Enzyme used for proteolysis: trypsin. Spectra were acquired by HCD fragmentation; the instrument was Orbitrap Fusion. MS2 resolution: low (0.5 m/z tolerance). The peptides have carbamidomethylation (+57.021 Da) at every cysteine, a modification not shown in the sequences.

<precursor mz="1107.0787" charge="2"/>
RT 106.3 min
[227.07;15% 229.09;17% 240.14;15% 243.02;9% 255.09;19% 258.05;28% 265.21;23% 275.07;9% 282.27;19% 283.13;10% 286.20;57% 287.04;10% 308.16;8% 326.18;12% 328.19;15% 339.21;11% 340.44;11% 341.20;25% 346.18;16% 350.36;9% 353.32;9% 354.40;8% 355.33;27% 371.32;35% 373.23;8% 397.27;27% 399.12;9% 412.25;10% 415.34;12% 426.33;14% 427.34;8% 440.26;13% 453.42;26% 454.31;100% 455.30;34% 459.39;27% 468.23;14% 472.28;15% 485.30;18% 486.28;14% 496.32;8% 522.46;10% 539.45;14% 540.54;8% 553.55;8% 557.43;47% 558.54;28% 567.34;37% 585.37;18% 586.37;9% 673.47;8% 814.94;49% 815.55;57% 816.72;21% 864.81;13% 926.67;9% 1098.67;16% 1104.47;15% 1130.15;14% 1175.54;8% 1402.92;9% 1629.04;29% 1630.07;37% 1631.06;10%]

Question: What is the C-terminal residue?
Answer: Lysine, written K.

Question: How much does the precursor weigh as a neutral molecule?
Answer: 2212.143 Da, found by subtracting 1.00728 from the m/z and multiplying the difference by 2.

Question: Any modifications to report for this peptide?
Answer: No reportable modification.

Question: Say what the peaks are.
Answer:
b2: 229.09
b3: 286.20
y3-H2O: 328.19
y3: 346.18
a4: 371.32
y4: 459.39
b5-H2O: 468.23
a6: 557.43
b6-H2O: 567.34
b6: 585.37
y6: 673.47
y15^2+: 814.94
y8: 815.55
y8 isotope: 816.72
y16^2+: 864.81
y13: 1402.92
y15: 1629.04
y15 isotope: 1630.07

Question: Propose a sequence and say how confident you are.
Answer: LDGISVPESWSQVAADVLAQK
Confidence: almost certain, 99%
Could also be: none